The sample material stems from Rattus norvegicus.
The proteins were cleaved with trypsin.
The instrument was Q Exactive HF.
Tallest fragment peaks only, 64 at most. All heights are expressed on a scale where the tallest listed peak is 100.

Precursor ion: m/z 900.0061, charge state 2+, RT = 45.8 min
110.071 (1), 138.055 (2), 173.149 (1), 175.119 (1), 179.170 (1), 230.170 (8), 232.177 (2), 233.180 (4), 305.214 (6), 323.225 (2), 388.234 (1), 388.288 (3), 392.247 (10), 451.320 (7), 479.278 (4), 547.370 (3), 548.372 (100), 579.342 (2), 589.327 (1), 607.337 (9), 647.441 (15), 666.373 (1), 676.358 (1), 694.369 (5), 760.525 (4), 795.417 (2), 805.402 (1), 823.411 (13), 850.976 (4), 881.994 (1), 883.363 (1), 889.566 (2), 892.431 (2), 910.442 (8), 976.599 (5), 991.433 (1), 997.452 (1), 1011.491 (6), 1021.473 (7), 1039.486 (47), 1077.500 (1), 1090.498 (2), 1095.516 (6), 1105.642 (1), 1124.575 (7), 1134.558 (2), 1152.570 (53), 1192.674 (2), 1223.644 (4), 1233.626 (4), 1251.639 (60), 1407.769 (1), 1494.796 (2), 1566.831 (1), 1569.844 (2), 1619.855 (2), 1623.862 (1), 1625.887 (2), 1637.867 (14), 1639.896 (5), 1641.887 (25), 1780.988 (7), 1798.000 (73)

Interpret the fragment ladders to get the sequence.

The precursor m/z of 900.0061 at charge 2+ translates to a neutral mass of 1797.998 Da.

The y ladder begins at 19.018 (water plus a proton) and is read from the C-terminus:
y1 451.320: +432.302 = K(+304.21)
y2 548.372: +97.052 = P
y3 647.441: +99.069 = V
y4 760.525: +113.084 = L/I
y5 889.566: +129.041 = E
y6 976.599: +87.033 = S
y7 1105.642: +129.043 = E
y8 1192.674: +87.032 = S
y10 1407.769: +215.095 = a gap consistent with N + T, or Q + S
From the last y ion up to MH+: 391.24 = S with the terminal +304.21

The b series is read from the N-terminus and starts from a proton (1.007):
b1 392.247: +391.240 = S with the terminal +304.21
b2 479.278: +87.031 = S
b3 607.337: +128.059 = Q
b4 694.369: +87.032 = S
b5 823.411: +129.042 = E
b6 910.442: +87.031 = S
b7 1039.486: +129.044 = E
b8 1152.570: +113.084 = L/I
b9 1251.639: +99.069 = V
Mass difference, last b ion to MH+ minus H2O: 529.36 = a gap consistent with K(+304.21) + P

The peptide (tmtpro)-SSQSESEIVPK(tmtpro) is the match, with a theoretical mass of 1797.997 Da. The masses do not tell L from I, so that choice is not read from the ladders.

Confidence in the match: confident
Ion assignments: y2+ = 548.372, b9+ = 1251.639, b8+ = 1152.570, b7+ = 1039.486, y3+ = 647.441, b5+ = 823.411, b1+ = 392.247, b3+ = 607.337, b6+ = 910.442, y1+ = 451.320, b7-H2O+ = 1021.473, a8+ = 1124.575, tag ion = 305.214, a7+ = 1011.491, b4+ = 694.369, y6+ = 976.599, b9-H2O+ = 1233.626, a9+ = 1223.644, y4+ = 760.525, b2+ = 479.278, a5+ = 795.417, y5+ = 889.566, y8+ = 1192.674, b8-H2O+ = 1134.558, a3+ = 579.342, b6-H2O+ = 892.431, b5-H2O+ = 805.402, b3-H2O+ = 589.327, y10+ = 1407.769, a4+ = 666.373, y7+ = 1105.642, b4-H2O+ = 676.358